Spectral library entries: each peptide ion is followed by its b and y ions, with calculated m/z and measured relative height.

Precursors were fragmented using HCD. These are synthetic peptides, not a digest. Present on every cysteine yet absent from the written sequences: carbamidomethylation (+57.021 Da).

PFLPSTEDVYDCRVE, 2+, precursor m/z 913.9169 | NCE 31
1) 245.13	100.0% [b2]
2) 358.21	26.0% [b3]
3) 403.23	1.0% [y3]
4) 455.27	2.0% [b4]
5) 563.26	26.0% [y4]
6) 678.29	5.0% [y5]
7) 735.31	16.0% [y12^2+]
8) 791.86	7.0% [y13^2+]
9) 841.35	9.0% [y6]
10) 940.42	8.0% [y7]
11) 1055.45	5.0% [y8]
12) 1184.49	4.0% [y9]
13) 1285.54	4.0% [y10]
14) 1372.57	5.0% [y11]
15) 1469.62	41.0% [y12]
16) 1582.71	3.0% [y13]

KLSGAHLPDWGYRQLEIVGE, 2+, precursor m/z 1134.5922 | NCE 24
1) 707.42	100.0% [b7]
2) 919.50	50.0% [b9]
3) 926.48	25.0% [b16^2+]
4) 983.02	50.0% [b17^2+]
5) 1032.55	75.0% [b18^2+]

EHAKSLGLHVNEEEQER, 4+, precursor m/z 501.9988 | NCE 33
1) 175.12	45.0% [y1]
2) 216.61	3.0% [y3^2+]
3) 267.11	43.0% [b2]
4) 304.16	41.0% [y2]
5) 325.18	4.0% [b9^3+]
6) 338.15	19.0% [b3]
7) 358.20	1.0% [b10^3+]
8) 396.22	10.0% [b11^3+]
9) 418.73	2.0% [b8^2+]
10) 432.22	99.0% [y3]
11) 439.23	5.0% [b12^3+]
12) 466.24	6.0% [b4]
13) 482.24	3.0% [b13^3+]
14) 487.26	32.0% [b9^2+]
15) 536.80	12.0% [b10^2+]
16) 553.27	4.0% [b5]
17) 561.26	100.0% [y4]
18) 593.82	23.0% [b11^2+]
19) 625.98	2.0% [y16^3+]
20) 658.34	27.0% [b12^2+]
21) 666.36	2.0% [b6]
22) 670.32	12.0% [y11^2+]
23) 690.31	32.0% [y5]
24) 722.86	10.0% [b13^2+]
25) 723.38	10.0% [b7]
26) 726.86	3.0% [y12^2+]
27) 770.37	8.0% [y13^2+]
28) 787.38	4.0% [b14^2+]
29) 836.46	6.0% [b8]
30) 933.39	20.0% [y7]
31) 973.52	2.0% [b9]
32) 1032.46	6.0% [y8]
33) 1169.52	2.0% [y9]

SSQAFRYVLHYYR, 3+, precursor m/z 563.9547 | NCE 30
1) 175.07	17.5% [b2]
2) 175.12	15.0% [y1]
3) 303.13	2.5% [b3]
4) 319.66	47.5% [y4^2+]
5) 338.18	7.5% [y2]
6) 339.17	5.0% [b6^2+]
7) 374.17	5.0% [b4]
8) 376.20	12.5% [y5^2+]
9) 420.70	7.5% [b7^2+]
10) 501.25	52.5% [y3]
11) 507.26	5.0% [y7^2+]
12) 585.31	7.5% [y8^2+]
13) 595.31	7.5% [b10^2+]
14) 638.30	55.0% [y4]
15) 658.85	37.5% [y9^2+]
16) 677.34	7.5% [b6]
17) 694.37	100.0% [y10^2+]
18) 751.39	32.5% [y5]
19) 758.40	87.5% [y11^2+]
20) 801.91	22.5% [y12^2+]
21) 840.40	15.0% [b7]
22) 850.46	5.0% [y6]
23) 939.47	20.0% [b8]
24) 1013.52	2.5% [y7]
25) 1052.55	25.0% [b9]

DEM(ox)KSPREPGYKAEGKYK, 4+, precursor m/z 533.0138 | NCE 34
1) 147.11	59.7% [y1]
2) 245.08	71.6% [b2]
3) 248.15	4.5% [y4^2+]
4) 310.18	44.8% [y2]
5) 312.67	3.0% [y5^2+]
6) 348.19	40.3% [y6^2+]
7) 392.11	19.4% [b3]
8) 412.24	26.9% [y7^2+]
9) 430.70	4.5% [b7^2+]
10) 438.27	6.0% [y3]
11) 493.77	14.9% [y8^2+]
12) 495.22	16.4% [b8^2+]
13) 502.57	23.9% [b13^3+]
14) 508.27	46.3% [y13^3+]
15) 522.28	9.0% [y9^2+]
16) 537.28	53.7% [y14^3+]
17) 545.59	7.5% [b14^3+]
18) 570.81	43.3% [y10^2+]
19) 572.26	29.9% [b10^2+]
20) 579.98	38.8% [y15^3+]
21) 607.29	34.3% [b16^3+]
22) 624.34	68.7% [y5]
23) 628.99	61.2% [y16^3+]
24) 635.33	4.5% [y11^2+]
25) 653.79	40.3% [b11^2+]
26) 661.65	22.4% [b17^3+]
27) 672.01	6.0% [y17^3+]
28) 695.37	100.0% [y6]
29) 717.84	19.4% [b12^2+]
30) 761.90	14.9% [y13^2+]
31) 805.42	26.9% [y14^2+]
32) 823.47	7.5% [y7]
33) 1143.51	4.5% [b10]

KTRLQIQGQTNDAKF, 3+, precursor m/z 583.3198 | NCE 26
1) 166.09	20.0% [y1]
2) 294.18	20.0% [y2]
3) 365.22	30.0% [y3]
4) 370.74	10.0% [b6^2+]
5) 434.77	30.0% [b7^2+]
6) 527.31	10.0% [b9^2+]
7) 692.37	80.0% [b12^2+]
8) 695.34	10.0% [y6]
9) 727.89	100.0% [b13^2+]
10) 791.94	20.0% [b14^2+]
11) 810.43	20.0% [y14^2+]
12) 880.42	30.0% [y8]

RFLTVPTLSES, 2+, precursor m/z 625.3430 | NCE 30
1) 106.05	4.0% [y1]
2) 235.09	7.0% [y2]
3) 322.12	10.0% [y3]
4) 357.72	4.0% [b6^2+]
5) 408.24	5.0% [b7^2+]
6) 417.26	3.0% [b3]
7) 435.21	4.0% [y4]
8) 464.78	3.0% [b8^2+]
9) 508.30	5.0% [b9^2+]
10) 518.31	8.0% [b4]
11) 617.38	100.0% [b5]
12) 633.31	27.0% [y6]
13) 732.38	1.0% [y7]
14) 815.48	34.0% [b7]
15) 928.56	32.0% [b8]
16) 1015.59	19.0% [b9]
17) 1144.64	2.0% [b10]